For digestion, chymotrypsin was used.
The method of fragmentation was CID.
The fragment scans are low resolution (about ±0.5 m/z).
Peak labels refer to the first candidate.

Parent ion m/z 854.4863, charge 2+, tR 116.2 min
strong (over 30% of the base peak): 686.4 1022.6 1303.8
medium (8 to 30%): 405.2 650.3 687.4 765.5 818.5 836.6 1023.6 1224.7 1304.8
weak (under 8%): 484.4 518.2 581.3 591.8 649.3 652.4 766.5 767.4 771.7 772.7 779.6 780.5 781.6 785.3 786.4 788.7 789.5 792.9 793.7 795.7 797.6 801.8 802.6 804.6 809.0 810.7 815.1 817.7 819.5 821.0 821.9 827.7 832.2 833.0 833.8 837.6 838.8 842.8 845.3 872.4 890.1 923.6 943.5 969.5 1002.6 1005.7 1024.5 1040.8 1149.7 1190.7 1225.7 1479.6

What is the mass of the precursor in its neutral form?
The calculation (m/z − 1.00728) × 2 returns 1706.958 Da.

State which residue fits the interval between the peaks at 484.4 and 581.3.
The spacing of 96.9 matches proline (P), whose residue mass is 97.1.

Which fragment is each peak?
405.2 y(4), 518.2 y(5), 686.4 y(7), 785.3 y(8), 872.4 y(9), 943.5 y(10), 1224.7 y(13), 484.4 b(4), 581.3 b(5), 652.4 b(6), 765.5 b(7), 836.6 b(8), 923.6 b(9), 1022.6 b(10), 1190.7 b(12), 1303.8 b(13), 767.4 y(8)-H2O, 818.5 b(8)-H2O, 1005.7 b(10)-NH3, 687.4 y(7) isotope, 766.5 b(7) isotope, 837.6 b(8) isotope, 1023.6 b(10) isotope, 1225.7 y(13) isotope, 1304.8 b(13) isotope

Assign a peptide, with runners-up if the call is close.
TRLLPALASVPALPSDS
Assignment confidence: 99%

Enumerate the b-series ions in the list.
b4, b5, b6, b7, b8, b9, b10, b12 and b13.

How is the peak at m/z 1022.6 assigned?
At m/z 1022.6 the ion is b(10), which denotes the first 10 residues (TRLLPALASV), charge 1+.